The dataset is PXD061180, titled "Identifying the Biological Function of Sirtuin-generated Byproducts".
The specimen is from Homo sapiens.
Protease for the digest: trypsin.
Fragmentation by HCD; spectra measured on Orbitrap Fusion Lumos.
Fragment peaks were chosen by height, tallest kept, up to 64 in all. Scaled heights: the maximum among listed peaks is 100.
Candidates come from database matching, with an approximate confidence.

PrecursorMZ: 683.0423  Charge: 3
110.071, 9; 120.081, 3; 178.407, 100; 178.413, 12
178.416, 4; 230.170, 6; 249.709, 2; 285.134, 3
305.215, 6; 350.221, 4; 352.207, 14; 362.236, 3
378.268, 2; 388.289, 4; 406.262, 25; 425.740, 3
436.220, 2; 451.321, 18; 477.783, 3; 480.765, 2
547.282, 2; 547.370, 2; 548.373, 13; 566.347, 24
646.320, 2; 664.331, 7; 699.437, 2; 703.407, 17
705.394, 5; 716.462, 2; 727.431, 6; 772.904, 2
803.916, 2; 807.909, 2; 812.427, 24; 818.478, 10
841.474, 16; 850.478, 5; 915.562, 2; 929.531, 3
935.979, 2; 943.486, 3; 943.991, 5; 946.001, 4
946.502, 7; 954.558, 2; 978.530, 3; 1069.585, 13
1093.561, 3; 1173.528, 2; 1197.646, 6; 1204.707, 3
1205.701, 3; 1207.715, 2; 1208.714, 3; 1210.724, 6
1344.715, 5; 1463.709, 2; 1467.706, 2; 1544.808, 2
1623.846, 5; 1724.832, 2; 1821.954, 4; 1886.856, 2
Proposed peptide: [TMTpro]-TPE[Dehydrated]LNLDQFHDK[TMTpro]
P(correct): 0.85
Cleavages seen: 10 of 11
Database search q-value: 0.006
Order not shown by the fragments: E3-L4
Peaks accounted for: y1 451.321; y2 566.347; y3 703.407; y3²⁺ 352.207; y4 850.478; y4²⁺ 425.740; y5 978.530; y6 1093.561; y6²⁺ 547.282; y10 1544.808; y10²⁺ 772.904; b1 406.262; b4 727.431; b5 841.474; b6 954.558; b7 1069.585; b8 1197.646; b9 1344.715; y5-H2O²⁺ 480.765; y11-H2O 1623.846; y11-H2O²⁺ 812.427; a1 378.268; a4 699.437; int. FH 285.134; int. PE[Dehydrated]LN 436.220; int. PE[Dehydrated]LNLD 664.331; immonium H 110.071; immonium F 120.081; tag ion 305.215